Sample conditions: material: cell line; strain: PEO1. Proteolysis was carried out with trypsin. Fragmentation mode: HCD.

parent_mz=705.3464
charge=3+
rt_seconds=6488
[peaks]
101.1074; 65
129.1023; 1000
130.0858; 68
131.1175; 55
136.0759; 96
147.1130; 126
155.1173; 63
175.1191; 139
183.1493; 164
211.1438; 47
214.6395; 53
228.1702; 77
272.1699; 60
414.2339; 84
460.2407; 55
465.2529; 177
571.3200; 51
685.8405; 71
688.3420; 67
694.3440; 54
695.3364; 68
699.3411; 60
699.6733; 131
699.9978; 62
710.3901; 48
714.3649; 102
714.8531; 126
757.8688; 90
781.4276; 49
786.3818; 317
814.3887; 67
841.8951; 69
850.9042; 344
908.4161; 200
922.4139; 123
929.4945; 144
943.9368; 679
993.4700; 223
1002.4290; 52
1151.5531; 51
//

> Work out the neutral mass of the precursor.
The value is 2113.017 Da, the product of (m/z − 1.00728) and 3.

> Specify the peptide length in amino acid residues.
Peptide length = 21 residues.

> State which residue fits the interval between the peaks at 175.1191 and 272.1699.
A difference of 97.0508 is observed; it matches proline (P), residue mass 97.0528.

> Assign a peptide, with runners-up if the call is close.
KVADEGSGPTAGDMAGLERPR, probability 0.99

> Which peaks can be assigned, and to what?
101.1074 -> a1; 175.1191 -> y1; 211.1438 -> b2-NH3; 214.6395 -> y3++; 228.1702 -> b2; 272.1699 -> y2; 414.2339 -> b4; 465.2529 -> y8++; 685.8405 -> y13++; 699.3411 -> precursor-H2O+++; 699.6733 -> precursor-NH3+++; 710.3901 -> y6-NH3; 714.3649 -> y14++; 757.8688 -> y15++; 781.4276 -> y7-NH3; 786.3818 -> y16++; 841.8951 -> y17-H2O++; 850.9042 -> y17++; 908.4161 -> y18++; 929.4945 -> y8; 943.9368 -> y19++; 993.4700 -> y20++

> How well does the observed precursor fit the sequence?
Calc. m/z 705.3480, error -2.3 ppm.

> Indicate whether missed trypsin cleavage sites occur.
It contains 1, located after K1.

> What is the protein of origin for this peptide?
Uncharacterized protein KIAA1671 (KIAA1671, Q9BY89), residues 300 to 320.

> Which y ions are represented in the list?
y1, y2, y3, y8, y13, y14, y15, y16, y17, y18, y19 and y20.